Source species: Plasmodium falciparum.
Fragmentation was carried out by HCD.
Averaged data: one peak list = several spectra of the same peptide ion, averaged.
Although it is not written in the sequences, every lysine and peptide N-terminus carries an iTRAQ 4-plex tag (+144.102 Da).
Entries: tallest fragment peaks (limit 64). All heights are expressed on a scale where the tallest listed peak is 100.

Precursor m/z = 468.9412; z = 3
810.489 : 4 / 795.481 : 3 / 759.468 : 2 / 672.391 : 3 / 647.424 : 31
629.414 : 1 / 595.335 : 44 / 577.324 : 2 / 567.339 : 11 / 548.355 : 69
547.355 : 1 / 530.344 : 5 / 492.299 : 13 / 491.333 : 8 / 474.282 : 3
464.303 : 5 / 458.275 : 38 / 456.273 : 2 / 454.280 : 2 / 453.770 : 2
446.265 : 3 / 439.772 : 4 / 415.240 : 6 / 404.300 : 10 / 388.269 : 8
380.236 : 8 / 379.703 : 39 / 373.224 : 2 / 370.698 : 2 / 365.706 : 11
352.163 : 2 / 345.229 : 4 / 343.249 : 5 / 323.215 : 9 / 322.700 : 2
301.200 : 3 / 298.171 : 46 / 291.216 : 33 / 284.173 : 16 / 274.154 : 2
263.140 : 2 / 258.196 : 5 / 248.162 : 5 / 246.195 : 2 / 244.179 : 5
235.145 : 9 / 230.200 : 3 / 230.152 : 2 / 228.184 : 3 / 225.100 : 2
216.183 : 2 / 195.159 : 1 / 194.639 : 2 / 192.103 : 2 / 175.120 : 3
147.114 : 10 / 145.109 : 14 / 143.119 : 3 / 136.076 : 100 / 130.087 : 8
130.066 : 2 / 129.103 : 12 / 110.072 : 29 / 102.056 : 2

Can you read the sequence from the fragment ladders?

The precursor, m/z 468.9412 with charge state 3+, has neutral mass 1403.802 Da.

y ladder, read from the C-terminal end, beginning with water plus a proton (19.018):
y1 291.216: +272.198 = K(+144.10)
y2 404.300: +113.084 = L/I
y3 491.333: +87.033 = S
y4 548.355: +57.022 = G
y5 647.424: +99.069 = V
y6 810.489: +163.065 = Y
Difference between MH+ and the last y ion: 594.32 = a gap (residues unknown)

Beginning at a proton (1.007), read the b ions from the N-terminus:
b1 244.179: +243.172 = V with the terminal +144.10
b2 343.249: +99.070 = V
b3 458.275: +115.026 = D
b4 595.335: +137.060 = H

matched_peptide = VVDHYVGSLK; calculated_mass = 1403.802 Da. The steps do not tell L from I, so the letters chosen there are not shown by the ladders.

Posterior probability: 99%
Fragment assignments: 110.07 -> Imm-H; 136.08 -> Imm-Y; 145.11 -> tag ion; 216.18 -> a1; 235.15 -> int(YV-CO); 244.18 -> b1; 263.14 -> int(YV); 291.22 -> y1; 298.17 -> b4++; 343.25 -> b2; 352.16 -> int(VDH); 370.70 -> b5-H2O++; 379.70 -> b5++; 404.30 -> y2; 458.28 -> b3; 474.28 -> y7++; 491.33 -> y3; 530.34 -> y4-H2O; 548.36 -> y4; 567.34 -> a4; 577.32 -> b4-H2O; 595.34 -> b4; 629.41 -> y5-H2O; 647.42 -> y5; 810.49 -> y6